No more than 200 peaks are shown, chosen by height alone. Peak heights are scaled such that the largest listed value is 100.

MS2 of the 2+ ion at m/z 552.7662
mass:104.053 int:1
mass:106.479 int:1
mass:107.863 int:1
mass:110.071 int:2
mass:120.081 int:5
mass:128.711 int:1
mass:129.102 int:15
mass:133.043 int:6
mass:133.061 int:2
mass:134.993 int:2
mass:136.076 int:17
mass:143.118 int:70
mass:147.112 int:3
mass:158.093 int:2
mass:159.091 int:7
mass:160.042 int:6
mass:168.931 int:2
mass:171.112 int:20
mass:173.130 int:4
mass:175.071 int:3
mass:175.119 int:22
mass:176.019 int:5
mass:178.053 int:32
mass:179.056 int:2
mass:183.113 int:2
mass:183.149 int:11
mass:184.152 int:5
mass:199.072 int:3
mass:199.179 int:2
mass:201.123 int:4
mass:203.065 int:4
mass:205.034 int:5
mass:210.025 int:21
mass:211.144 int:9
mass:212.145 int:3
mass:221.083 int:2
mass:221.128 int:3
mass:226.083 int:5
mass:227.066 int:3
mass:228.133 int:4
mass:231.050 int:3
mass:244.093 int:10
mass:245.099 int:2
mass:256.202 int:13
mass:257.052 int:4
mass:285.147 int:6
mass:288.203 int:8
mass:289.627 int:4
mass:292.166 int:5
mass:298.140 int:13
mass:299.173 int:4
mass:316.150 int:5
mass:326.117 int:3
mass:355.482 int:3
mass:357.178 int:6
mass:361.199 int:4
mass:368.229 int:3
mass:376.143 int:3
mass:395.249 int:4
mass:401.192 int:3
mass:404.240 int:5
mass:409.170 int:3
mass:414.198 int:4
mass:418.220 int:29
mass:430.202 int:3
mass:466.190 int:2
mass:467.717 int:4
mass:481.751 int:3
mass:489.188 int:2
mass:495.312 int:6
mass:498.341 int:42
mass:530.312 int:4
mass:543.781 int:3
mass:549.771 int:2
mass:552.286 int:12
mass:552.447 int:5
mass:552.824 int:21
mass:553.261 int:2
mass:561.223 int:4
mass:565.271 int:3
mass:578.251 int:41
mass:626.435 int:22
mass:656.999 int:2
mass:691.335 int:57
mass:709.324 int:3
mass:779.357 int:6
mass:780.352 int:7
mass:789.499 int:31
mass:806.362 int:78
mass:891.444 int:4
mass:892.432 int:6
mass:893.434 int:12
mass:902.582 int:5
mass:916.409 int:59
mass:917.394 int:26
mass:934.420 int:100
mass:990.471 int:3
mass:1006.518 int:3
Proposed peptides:
#1 AVQDLC[Carbamidomethyl]GWR [0.99]
Modified residues: carbamidomethylation on C6; Elemental formula: C47H73N15O14S; Matched intensity: 54%; Bond coverage: 7 of 8; From protein: Protein RCC2 (Rcc2, Q8BK67); Taxon: Mus musculus; Neutral mass: 1103.518 Da; Order not fixed by the main ion series: A1-V2
Matched peaks: 133.043 Imm-C(cam); 143.118 a2; 158.093 y1-NH3; 159.091 Imm-W; 171.112 b2; 175.119 y1; 228.133 int. VQ; 244.093 int. QD; 245.099 int. QD M+1; 289.627 y4^2; 299.173 b3; 357.178 int. QDL; 361.199 y2; 401.192 y3-NH3; 414.198 b4; 418.220 y3; 467.717 y7^2; 561.223 y4-NH3; 578.251 y4; 691.335 y5; 806.362 y6; 916.409 y7-H2O; 917.394 y7-NH3; 934.420 y7

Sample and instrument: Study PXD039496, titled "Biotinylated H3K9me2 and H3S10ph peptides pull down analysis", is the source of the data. Species: Mus musculus. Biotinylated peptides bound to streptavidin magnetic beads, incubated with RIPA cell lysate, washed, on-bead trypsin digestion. Sample details: strain: EGFP-SSC cell line; material: spermatogonial stem cell lysate; treatment: H3K9me2 peptide bait; time: 48 h differentiation co-culture; extract: biotin-streptavidin peptide pull-down, on-bead digest. Digestion was done with trypsin. Recorded on Orbitrap Fusion Lumos. Fragment m/z values are singly charged equivalents where a charge could be assigned, and as recorded otherwise.